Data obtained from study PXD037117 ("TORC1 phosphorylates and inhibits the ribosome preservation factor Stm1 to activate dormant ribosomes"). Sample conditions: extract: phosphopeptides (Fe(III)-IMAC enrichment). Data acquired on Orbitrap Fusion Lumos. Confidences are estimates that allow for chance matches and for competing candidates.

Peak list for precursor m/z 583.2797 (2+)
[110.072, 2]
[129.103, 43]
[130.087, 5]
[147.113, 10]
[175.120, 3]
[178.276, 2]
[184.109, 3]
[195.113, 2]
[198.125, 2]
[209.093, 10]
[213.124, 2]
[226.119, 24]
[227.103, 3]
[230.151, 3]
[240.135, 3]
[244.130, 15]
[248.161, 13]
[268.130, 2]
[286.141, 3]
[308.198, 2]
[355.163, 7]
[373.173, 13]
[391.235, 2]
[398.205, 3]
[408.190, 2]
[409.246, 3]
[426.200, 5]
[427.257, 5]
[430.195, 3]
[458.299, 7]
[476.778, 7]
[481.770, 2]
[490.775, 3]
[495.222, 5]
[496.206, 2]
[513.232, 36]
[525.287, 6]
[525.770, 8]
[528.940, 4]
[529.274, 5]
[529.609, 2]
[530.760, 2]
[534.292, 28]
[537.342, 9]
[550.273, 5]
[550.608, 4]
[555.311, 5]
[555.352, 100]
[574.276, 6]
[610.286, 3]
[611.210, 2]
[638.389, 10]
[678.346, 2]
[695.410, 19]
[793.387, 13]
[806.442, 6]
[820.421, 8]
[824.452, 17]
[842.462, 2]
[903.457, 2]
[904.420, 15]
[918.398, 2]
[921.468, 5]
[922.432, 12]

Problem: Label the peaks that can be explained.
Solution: y1-H2O = 129.103, y1-NH3 = 130.087, y1 = 147.113, internal-PP = 195.113, b2-H2O = 226.119, b2-NH3 = 227.103, y2-H2O = 230.151, b2 = 244.130, y2 = 248.161, internal-PPL = 308.198, b3-H2O = 355.163, b3 = 373.173, internal-PPLT = 409.246, b4 = 430.195, y4 = 458.299, y9-H3PO4²⁺ = 476.778, b5-H3PO4 = 513.232, y9²⁺ = 525.770, parent-H3PO4²⁺ = 534.292, y5-H2O = 537.342, y5 = 555.352, parent-H2O²⁺ = 574.276, b6-H3PO4 = 610.286, b5 = 611.210, y6-H3PO4 = 638.389, y7-H3PO4 = 695.410, y7 = 793.387, b8-H3PO4 = 820.421, y8-H3PO4 = 824.452, y8-H2O = 904.420, b8 = 918.398, b9-H3PO4 = 921.468, y8 = 922.432

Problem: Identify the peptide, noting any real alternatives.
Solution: DKEGT[Phospho]PPLTK
Confidence: very high
Other possibilities: none

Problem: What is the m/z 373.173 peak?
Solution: The ion b3 accounts for m/z 373.173: the first 3 residues (DKE), charge 1+.

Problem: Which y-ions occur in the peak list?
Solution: y1, y2, y4, y5, y7, y8 and y9.

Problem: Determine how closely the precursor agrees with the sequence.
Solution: +1.8 ppm, based on a calculated m/z of 583.2787.